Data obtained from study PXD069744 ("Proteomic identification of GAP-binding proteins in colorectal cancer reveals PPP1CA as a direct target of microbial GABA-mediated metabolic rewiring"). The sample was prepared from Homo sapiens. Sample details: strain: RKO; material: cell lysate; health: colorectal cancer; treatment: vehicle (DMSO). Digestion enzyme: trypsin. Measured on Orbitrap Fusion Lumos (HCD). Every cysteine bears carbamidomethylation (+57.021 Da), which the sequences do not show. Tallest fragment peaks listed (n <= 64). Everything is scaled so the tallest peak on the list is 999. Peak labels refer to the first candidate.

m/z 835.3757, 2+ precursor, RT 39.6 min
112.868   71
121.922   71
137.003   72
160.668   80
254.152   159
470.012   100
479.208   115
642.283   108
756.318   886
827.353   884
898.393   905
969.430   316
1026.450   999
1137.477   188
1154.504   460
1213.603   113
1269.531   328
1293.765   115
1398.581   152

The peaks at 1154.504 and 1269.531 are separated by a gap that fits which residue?
Gap of 115.027 observed, consistent with residue mass 115.027 for aspartate (D).

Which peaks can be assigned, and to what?
- b3-H2O+, 254.152
- y4+, 479.208
- y7+, 756.318
- y8+, 827.353
- y9+, 898.393
- y10+, 969.430
- y11+, 1026.450
- y12-NH3+, 1137.477
- y12+, 1154.504
- y13+, 1269.531
- y14+, 1398.581

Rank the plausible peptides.
ASIEDQGAAAGGYCGSR, high

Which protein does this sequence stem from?
Neutral amino acid transporter B(0) (SLC1A5, Q15758), residues 26 to 42.